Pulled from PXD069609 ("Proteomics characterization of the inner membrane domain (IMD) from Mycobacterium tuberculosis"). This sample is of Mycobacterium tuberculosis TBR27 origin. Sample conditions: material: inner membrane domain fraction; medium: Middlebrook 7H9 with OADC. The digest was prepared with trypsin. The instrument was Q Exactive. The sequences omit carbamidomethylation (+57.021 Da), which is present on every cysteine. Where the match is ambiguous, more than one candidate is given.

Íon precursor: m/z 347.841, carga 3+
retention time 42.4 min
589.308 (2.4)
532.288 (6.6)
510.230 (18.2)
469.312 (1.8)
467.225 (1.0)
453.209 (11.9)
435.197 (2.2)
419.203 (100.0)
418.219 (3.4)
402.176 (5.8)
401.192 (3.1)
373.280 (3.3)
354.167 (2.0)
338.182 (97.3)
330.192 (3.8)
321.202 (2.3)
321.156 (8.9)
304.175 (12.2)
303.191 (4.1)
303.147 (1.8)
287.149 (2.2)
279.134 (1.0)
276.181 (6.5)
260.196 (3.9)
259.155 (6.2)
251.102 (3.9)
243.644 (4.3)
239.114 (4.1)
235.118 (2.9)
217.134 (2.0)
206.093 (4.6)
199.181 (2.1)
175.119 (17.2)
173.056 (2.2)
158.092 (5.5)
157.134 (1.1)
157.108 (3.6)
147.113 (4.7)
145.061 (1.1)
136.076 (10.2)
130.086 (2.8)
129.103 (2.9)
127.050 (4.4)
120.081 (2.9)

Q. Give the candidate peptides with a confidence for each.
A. RFDLGDYR
Reliability: very high, 99%
Competing matches: nothing close

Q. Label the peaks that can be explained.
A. 120.081 = Imm-F, 136.076 = Imm-Y, 145.061 = internal-GD-CO, 157.108 = y1-H2O, 158.092 = y1-NH3, 173.056 = internal-GD, 175.119 = y1, 276.181 = a2, 287.149 = b2-NH3, 304.175 = b2, 321.156 = y2-NH3, 338.182 = y2, 401.192 = b3-H2O, 402.176 = b3-NH3, 419.203 = b3, 435.197 = y3-H2O, 453.209 = y3, 510.230 = y4, 532.288 = b4, 589.308 = b5

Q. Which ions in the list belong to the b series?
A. b2, b3, b4 and b5.